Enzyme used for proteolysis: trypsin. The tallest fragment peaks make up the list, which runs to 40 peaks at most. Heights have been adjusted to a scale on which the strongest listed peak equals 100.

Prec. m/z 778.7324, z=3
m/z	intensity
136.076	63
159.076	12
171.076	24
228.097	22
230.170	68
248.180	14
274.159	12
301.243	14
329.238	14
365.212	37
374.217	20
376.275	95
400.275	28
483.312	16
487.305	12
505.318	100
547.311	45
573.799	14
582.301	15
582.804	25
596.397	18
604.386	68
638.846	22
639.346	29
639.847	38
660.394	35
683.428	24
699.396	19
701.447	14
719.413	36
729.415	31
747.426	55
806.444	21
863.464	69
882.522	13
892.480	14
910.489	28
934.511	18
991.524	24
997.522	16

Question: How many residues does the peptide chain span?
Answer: It contains 19 residues.

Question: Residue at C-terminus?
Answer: Lysine [K].

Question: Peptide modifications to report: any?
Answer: Yes, namely a TMT 6/10/11-plex tag on the N-terminus, oxidation on M3 and a TMT 6/10/11-plex tag on K19.

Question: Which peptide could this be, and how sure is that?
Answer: [TMT6plex]-VAM[Oxidation]LSYSTGTSGAGSDVEK[TMT6plex]
P(correct): 0.99

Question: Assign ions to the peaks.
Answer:
m/z 505.318: y2
m/z 376.275: y1
m/z 863.464: y6
m/z 230.170: intact tag
m/z 604.386: y3
m/z 136.076: Y immonium
m/z 747.426: b5
m/z 547.311: b3
m/z 719.413: y4
m/z 660.394: b4
m/z 729.415: b5-H2O
m/z 400.275: b2
m/z 910.489: b6
m/z 991.524: y8
m/z 683.428: b5-CH4SO
m/z 806.444: y5
m/z 934.511: y7
m/z 596.397: b4-CH4SO
m/z 997.522: b7
m/z 483.312: b3-CH4SO
m/z 301.243: a1
m/z 329.238: b1
m/z 892.480: b6-H2O
m/z 159.076: internal TG
m/z 487.305: y2-H2O

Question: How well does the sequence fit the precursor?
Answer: We calculate m/z 778.7348, so the error is -3.1 ppm.